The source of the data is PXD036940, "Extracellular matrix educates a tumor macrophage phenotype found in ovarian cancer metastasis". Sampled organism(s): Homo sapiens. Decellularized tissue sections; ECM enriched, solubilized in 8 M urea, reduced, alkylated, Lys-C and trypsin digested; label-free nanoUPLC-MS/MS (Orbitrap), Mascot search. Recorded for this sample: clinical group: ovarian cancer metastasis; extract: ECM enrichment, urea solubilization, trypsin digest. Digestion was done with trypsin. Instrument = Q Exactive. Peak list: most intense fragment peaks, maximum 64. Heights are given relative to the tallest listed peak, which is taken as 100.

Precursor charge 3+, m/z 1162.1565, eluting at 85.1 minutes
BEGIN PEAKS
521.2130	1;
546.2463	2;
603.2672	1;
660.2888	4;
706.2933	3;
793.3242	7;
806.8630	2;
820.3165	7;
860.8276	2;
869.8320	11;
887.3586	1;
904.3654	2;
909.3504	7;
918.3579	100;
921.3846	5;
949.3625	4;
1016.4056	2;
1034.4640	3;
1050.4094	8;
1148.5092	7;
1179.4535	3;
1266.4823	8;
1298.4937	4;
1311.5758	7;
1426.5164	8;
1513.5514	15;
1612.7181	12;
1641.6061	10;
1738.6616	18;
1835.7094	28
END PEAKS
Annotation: y4 (546.2463), y5 (603.2672), y6 (660.2888), y7 (820.3165), y16-H2O^2 (860.8276), y16^2 (869.8320), y17-H2O^2 (909.3504), y17^2 (918.3579), y8 (949.3625), y9 (1050.4094), y10 (1179.4535), y11 (1266.4823), y12 (1426.5164), y13 (1513.5514), y15 (1641.6061), y16 (1738.6616), y17 (1835.7094)
First choice: LQSLDLSAAAEMTC(+57.02)GTPPGASC(+57.02)SETEC(+57.02)GGPNC(+57.02)R, probability 90%
Modifications: carbamidomethylation on C14, carbamidomethylation on C22, carbamidomethylation on C27 and carbamidomethylation on C32
Monoisotopic mass: 3483.4469 Da
Intensity explained: 81%
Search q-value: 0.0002
From protein: Laminin subunit beta-1 (LAMB1, P07942)
Residues: 1385-1417
Organism: Homo sapiens